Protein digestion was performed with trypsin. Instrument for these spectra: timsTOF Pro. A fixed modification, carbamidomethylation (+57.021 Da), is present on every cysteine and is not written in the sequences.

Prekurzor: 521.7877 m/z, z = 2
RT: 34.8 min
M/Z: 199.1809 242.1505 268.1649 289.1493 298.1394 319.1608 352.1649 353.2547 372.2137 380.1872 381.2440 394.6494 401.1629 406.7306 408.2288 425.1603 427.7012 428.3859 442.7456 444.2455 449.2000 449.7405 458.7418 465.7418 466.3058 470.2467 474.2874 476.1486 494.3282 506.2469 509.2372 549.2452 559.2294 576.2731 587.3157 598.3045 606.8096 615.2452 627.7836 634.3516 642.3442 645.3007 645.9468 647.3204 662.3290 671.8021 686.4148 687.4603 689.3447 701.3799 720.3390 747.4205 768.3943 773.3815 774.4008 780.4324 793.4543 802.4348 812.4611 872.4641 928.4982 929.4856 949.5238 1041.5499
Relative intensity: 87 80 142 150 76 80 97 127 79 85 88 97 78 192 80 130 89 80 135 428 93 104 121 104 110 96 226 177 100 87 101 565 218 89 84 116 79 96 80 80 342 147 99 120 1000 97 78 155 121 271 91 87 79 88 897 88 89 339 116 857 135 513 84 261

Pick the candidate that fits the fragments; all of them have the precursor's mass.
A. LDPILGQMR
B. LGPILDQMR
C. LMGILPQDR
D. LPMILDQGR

LGPILDQMR, choice B.

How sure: 99%
Peak annotations: b3 at 268.1649, a4 at 353.2547, b4 at 381.2440, b5 at 494.3282, y4 at 549.2452, y5-NH3 at 645.3007, y5 at 662.3290, y7 at 872.4641, y8 at 929.4856